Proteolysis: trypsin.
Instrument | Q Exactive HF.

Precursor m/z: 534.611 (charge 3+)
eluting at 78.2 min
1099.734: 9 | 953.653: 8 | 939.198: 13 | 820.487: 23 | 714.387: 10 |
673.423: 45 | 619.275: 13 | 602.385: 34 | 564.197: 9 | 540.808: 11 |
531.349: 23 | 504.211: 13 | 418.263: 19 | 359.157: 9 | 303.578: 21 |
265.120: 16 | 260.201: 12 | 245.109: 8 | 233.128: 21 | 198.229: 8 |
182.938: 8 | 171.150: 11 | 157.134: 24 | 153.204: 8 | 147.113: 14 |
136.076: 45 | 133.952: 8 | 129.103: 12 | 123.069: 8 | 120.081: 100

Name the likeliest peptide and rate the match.
EYTGAPYFAAISALK
Match confidence: secure

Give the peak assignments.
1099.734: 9 [?] | 953.653: 8 [?] | 939.198: 13 [?] | 820.487: 23 [y8] | 714.387: 10 [?] |
673.423: 45 [y7] | 619.275: 13 [b6] | 602.385: 34 [y6] | 564.197: 9 [?] | 540.808: 11 [y10++] |
531.349: 23 [y5] | 504.211: 13 [b5-H2O] | 418.263: 19 [y4] | 359.157: 9 [?] | 303.578: 21 [?] |
265.120: 16 [a2] | 260.201: 12 [y2] | 245.109: 8 [?] | 233.128: 21 [?] | 198.229: 8 [?] |
182.938: 8 [?] | 171.150: 11 [?] | 157.134: 24 [?] | 153.204: 8 [?] | 147.113: 14 [y1] |
136.076: 45 [imm(Y)] | 133.952: 8 [?] | 129.103: 12 [y1-H2O] | 123.069: 8 [?] | 120.081: 100 [imm(F)]